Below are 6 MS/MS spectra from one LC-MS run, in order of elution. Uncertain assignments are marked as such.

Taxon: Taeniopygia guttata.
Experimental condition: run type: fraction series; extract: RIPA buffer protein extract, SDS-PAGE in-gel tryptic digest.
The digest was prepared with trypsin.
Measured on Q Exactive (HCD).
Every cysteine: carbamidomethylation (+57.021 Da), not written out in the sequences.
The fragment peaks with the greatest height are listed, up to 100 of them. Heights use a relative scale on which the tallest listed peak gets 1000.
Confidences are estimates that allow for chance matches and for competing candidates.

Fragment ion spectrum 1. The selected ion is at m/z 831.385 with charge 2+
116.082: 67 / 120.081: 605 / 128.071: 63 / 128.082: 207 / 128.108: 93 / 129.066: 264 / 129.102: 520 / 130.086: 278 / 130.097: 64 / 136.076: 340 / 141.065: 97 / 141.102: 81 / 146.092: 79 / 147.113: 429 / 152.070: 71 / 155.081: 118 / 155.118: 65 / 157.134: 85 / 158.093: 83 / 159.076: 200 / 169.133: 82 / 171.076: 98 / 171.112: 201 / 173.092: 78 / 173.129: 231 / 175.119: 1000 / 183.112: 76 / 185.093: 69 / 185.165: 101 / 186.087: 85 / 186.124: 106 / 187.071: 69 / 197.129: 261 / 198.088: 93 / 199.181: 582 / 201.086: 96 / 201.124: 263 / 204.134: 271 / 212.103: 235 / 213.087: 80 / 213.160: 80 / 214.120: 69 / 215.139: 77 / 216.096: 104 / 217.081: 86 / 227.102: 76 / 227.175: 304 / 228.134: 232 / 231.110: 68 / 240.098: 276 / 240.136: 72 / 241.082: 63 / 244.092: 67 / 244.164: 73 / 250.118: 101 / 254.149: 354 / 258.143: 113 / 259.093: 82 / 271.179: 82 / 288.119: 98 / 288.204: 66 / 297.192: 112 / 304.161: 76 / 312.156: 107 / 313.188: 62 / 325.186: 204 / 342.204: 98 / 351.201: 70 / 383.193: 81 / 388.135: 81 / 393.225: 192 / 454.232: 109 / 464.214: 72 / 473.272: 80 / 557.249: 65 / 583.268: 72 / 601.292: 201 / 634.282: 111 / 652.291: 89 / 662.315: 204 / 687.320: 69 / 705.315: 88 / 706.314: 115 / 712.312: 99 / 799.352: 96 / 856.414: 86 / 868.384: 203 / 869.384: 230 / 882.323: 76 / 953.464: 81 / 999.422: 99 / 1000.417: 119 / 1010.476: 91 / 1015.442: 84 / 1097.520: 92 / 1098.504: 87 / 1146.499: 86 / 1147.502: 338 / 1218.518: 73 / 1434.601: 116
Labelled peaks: {"175.119": "y1", "304.161": "y2", "634.282": "y6", "705.315": "y7", "868.384": "y8", "227.175": "b2", "342.204": "b3", "158.093": "y1-NH3", "1010.476": "b9-H2O", "199.181": "a2", "186.087": "int(AGG)", "244.092": "int(GGE)", "120.081": "imm F", "136.076": "imm Y"}
Peptide: LIDTGFM(+15.99)YAGGESER (35%); or LIDTAFMYAGGESER with an M+2 precursor (30%)
Another sequence also explains some of the peaks.

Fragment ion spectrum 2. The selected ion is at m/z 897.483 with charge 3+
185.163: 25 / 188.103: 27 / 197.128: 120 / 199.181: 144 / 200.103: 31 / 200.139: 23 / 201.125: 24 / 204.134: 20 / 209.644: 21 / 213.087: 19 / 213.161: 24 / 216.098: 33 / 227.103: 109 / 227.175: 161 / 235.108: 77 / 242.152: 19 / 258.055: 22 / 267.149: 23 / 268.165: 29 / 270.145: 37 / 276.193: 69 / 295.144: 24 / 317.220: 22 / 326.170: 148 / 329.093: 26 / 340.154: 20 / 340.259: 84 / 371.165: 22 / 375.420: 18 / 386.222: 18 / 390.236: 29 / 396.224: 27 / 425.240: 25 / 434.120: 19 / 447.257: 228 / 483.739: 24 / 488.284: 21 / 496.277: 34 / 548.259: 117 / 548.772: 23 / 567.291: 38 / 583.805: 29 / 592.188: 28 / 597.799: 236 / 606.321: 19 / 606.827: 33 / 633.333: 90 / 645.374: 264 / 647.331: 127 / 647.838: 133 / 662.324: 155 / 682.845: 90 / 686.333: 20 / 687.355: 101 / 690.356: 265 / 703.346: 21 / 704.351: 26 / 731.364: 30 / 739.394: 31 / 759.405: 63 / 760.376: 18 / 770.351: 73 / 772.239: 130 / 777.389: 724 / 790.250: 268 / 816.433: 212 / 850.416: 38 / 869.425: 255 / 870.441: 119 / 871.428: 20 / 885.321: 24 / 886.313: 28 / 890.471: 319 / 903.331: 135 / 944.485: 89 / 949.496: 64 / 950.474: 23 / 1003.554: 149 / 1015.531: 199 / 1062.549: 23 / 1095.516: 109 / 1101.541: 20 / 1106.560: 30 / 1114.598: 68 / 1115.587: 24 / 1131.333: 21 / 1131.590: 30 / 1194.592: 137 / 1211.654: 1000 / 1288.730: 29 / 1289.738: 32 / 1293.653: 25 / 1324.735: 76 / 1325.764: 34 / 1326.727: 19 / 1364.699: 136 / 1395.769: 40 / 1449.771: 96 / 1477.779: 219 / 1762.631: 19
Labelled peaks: {"645.374": "y5", "759.405": "y6", "816.433": "y7", "944.485": "y8", "1015.531": "y9", "1114.598": "y10", "1211.654": "y11", "606.321": "y11++", "1324.735": "y12", "1395.769": "y13", "770.351": "b6", "869.425": "b7", "483.739": "b8++", "1095.516": "b9", "548.259": "b9++", "1194.592": "b10", "597.799": "b10++", "1293.653": "b11", "647.331": "b11++", "1364.699": "b12", "682.845": "b12++", "1477.779": "b13", "739.394": "b13++", "1062.549": "b20-NH3++", "1449.771": "a13", "197.128": "int(VP)", "200.103": "int(AQ)", "227.103": "int(PE)", "268.165": "int(PVA)", "326.170": "int(EVP)", "371.165": "int(AQGN)", "396.224": "int(PVAQ)", "425.240": "int(VPEV)", "496.277": "int(PEVVA)", "567.291": "int(PVAQGN)", "606.827": "y11++ iso1", "647.838": "b11++ iso1"}
Peptide: SRHPYEVPEVVALPVAQGNPPYLR with an M+2 precursor (99%)
Modified residues: none; Bonds covered: 14 of 23; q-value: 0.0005

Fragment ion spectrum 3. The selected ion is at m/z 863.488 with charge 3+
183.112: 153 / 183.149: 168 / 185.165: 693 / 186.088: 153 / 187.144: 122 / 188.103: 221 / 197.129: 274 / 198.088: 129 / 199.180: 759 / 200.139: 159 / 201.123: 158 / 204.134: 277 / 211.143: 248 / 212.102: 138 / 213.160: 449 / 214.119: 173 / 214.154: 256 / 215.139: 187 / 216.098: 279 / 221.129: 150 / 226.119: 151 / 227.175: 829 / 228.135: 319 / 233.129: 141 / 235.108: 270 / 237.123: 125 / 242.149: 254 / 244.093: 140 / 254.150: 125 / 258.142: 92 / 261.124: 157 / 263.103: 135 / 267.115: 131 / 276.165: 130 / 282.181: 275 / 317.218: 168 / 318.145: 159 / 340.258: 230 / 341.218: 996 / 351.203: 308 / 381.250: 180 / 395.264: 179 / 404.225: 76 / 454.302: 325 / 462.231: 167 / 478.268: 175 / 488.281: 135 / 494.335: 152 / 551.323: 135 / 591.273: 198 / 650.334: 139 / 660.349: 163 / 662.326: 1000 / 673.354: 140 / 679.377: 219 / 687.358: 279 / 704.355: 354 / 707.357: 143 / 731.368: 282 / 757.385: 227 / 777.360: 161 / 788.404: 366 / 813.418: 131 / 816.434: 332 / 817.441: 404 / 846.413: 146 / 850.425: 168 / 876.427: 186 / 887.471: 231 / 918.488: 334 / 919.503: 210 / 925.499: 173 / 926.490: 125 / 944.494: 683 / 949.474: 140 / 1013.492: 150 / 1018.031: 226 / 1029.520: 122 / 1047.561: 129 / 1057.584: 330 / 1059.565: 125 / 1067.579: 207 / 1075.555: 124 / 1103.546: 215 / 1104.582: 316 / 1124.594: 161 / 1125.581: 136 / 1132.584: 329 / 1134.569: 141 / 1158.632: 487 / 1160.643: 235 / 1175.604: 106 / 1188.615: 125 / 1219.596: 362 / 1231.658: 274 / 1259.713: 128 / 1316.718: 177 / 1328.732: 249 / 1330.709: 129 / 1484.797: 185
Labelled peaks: {"351.203": "y3", "551.323": "y5", "276.165": "y5++", "679.377": "y6", "816.434": "y7", "887.471": "y8", "944.494": "y9", "1057.584": "y10", "1158.632": "y11", "1328.732": "y13", "925.499": "y18++", "1018.031": "y20++", "1067.579": "y21++", "213.160": "b2", "341.218": "b3", "454.302": "b4", "1160.643": "b11", "1259.713": "b12", "1316.718": "b13", "926.490": "y9-H2O", "185.165": "a2", "214.119": "int(GVG)", "242.149": "int(LGA)", "817.441": "y7 iso1"}
Peptide: LVQIVGQHDLGVGITLGAHQSIGFK with an M+1 precursor (99%)
Modified residues: none; Bonds covered: 16 of 24; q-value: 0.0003

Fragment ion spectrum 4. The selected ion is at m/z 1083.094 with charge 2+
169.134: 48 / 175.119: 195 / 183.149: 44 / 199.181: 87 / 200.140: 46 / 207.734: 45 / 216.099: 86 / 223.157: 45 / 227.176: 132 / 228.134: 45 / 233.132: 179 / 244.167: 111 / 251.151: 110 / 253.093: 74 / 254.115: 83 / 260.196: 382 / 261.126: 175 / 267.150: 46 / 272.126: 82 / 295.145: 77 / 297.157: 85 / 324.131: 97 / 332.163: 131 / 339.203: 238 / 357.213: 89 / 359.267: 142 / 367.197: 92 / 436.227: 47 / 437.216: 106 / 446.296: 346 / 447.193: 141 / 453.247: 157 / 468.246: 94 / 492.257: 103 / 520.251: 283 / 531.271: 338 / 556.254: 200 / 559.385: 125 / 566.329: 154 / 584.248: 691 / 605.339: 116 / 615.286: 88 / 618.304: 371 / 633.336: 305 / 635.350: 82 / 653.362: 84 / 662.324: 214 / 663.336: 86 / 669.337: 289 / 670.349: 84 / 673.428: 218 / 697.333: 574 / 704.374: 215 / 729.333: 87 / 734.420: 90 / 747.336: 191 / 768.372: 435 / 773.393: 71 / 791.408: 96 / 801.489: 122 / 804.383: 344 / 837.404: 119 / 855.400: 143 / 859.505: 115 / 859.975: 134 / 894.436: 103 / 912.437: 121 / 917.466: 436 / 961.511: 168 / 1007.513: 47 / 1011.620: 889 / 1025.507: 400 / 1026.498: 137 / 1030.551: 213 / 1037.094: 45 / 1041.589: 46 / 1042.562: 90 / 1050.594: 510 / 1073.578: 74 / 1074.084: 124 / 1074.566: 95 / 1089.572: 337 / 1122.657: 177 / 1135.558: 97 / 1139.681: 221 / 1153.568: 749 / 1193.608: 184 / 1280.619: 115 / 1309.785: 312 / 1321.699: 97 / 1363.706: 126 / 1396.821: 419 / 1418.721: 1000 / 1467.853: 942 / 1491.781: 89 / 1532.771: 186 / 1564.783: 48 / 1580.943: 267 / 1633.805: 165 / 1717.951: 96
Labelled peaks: {"260.196": "y2", "359.267": "y3", "446.296": "y4", "559.385": "y5", "673.428": "y6", "801.489": "y7", "1011.620": "y9", "1139.681": "y10", "1309.785": "y12", "1396.821": "y13", "1467.853": "y14", "734.420": "y14++", "1580.943": "y15", "859.505": "y16++", "261.126": "b2", "332.163": "b3", "447.193": "b4", "584.248": "b5", "697.333": "b6", "768.372": "b7", "855.400": "b8", "912.437": "b9", "1025.507": "b10", "1153.568": "b11", "1363.706": "b13", "1491.781": "b14", "1122.657": "y10-NH3", "520.251": "b5-CH4SO", "633.336": "b6-CH4SO", "704.374": "b7-CH4SO", "791.408": "b8-CH4SO", "837.404": "b8-H2O", "961.511": "b10-CH4SO", "1007.513": "b10-H2O", "1089.572": "b11-CH4SO", "1135.558": "b11-H2O", "233.132": "a2", "556.254": "a5", "669.337": "a6", "1050.594": "prec-CH4SO++", "1073.578": "prec-H2O++", "1074.084": "prec-NH3++", "200.140": "int(NL-CO)", "216.099": "int(ASG)", "223.157": "int(HI-CO)", "228.134": "int(NL)", "251.151": "int(HI)", "253.093": "int(DH)", "324.131": "int(ADH)", "339.203": "int(IQP)", "437.216": "int(IADH)", "453.247": "int(PLQN)", "566.329": "int(PLQNL)", "653.362": "int(PLQNLS)"}
Peptide: M(+15.99)IADHIASGIQPLQNLSVLK with an M+1 precursor (99%)
Modified residues: oxidation on M1; Bonds covered: 16 of 19; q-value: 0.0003

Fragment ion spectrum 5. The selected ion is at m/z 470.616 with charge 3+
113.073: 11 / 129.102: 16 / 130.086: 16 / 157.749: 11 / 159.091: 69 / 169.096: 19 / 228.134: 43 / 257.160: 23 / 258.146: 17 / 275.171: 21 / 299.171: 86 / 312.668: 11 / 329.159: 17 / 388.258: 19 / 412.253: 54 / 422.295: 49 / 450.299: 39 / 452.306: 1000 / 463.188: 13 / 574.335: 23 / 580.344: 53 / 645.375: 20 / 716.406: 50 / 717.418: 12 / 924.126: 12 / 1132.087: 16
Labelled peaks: {"275.171": "y2", "388.258": "y3", "574.335": "y4", "645.375": "y5", "716.406": "y6", "228.134": "b2", "299.171": "b3", "412.253": "b4", "580.344": "b6", "129.102": "y1-H2O", "130.086": "y1-NH3", "257.160": "y2-H2O", "258.146": "y2-NH3", "329.159": "int(AAW)", "159.091": "imm W"}
Peptide: VQALPAIAAWIQK with an M+1 precursor (99%)
Modified residues: none; Bonds covered: 9 of 12; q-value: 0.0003

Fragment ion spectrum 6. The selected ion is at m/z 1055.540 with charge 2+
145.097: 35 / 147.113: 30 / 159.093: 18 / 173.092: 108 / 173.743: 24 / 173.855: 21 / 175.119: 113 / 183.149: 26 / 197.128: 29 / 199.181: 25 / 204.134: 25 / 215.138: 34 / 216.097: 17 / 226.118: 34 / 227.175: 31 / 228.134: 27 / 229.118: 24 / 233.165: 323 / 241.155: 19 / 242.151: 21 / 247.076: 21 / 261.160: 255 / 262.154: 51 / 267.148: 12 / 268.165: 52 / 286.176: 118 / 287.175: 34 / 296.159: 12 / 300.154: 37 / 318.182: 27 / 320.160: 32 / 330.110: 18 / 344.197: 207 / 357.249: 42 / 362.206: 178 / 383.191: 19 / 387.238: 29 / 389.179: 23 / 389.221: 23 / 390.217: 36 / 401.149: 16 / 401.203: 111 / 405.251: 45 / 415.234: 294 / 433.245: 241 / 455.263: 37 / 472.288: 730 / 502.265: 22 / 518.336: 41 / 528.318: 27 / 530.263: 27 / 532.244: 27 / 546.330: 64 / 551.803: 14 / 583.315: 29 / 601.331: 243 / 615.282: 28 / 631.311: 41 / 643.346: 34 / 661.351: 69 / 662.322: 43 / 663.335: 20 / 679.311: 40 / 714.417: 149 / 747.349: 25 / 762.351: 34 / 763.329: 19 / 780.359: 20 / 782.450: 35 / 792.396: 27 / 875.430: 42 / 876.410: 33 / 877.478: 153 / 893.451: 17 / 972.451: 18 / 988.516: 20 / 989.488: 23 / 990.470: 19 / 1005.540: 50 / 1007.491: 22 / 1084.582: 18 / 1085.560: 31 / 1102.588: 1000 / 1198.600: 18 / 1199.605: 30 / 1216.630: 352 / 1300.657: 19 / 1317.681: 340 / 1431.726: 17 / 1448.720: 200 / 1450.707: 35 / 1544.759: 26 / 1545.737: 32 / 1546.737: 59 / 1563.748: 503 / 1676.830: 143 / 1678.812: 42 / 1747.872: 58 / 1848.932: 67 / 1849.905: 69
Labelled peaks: {"175.119": "y1", "262.154": "y2", "472.288": "y4", "601.331": "y5", "714.417": "y6", "877.478": "y7", "1005.540": "y8", "1102.588": "y9", "551.803": "y9++", "1216.630": "y10", "1317.681": "y11", "1448.720": "y12", "1563.748": "y13", "1676.830": "y14", "1747.872": "y15", "1848.932": "y16", "261.160": "b2", "362.206": "b3", "433.245": "b4", "546.330": "b5", "661.351": "b6", "792.396": "b7", "893.451": "b8", "1007.491": "b9", "455.263": "y4-NH3", "583.315": "y5-H2O", "988.516": "y8-NH3", "1084.582": "y9-H2O", "1085.560": "y9-NH3", "1199.605": "y10-NH3", "1300.657": "y11-NH3", "1545.737": "y13-H2O", "344.197": "b3-H2O", "415.234": "b4-H2O", "528.318": "b5-H2O", "643.346": "b6-H2O", "875.430": "b8-H2O", "990.470": "b9-NH3", "233.165": "a2", "405.251": "a4", "518.336": "a5", "145.097": "int(TA-CO)", "173.092": "int(TA)", "197.128": "int(IT-H2O)", "215.138": "int(IT)", "216.097": "int(TN)", "226.118": "int(PQ)", "229.118": "int(ID)", "247.076": "int(DM)", "268.165": "int(ITA-H2O)", "286.176": "int(ITA)", "300.154": "int(AID)", "389.179": "int(PQY)", "401.203": "int(TAID)", "502.265": "int(PQYL)", "631.311": "int(PQYLE)", "1546.737": "y13-H2O iso1"}
Peptide: FITAIDMTNPQYLEPLSR with an M+1 precursor (99%)
Modified residues: none; Bonds covered: 15 of 17; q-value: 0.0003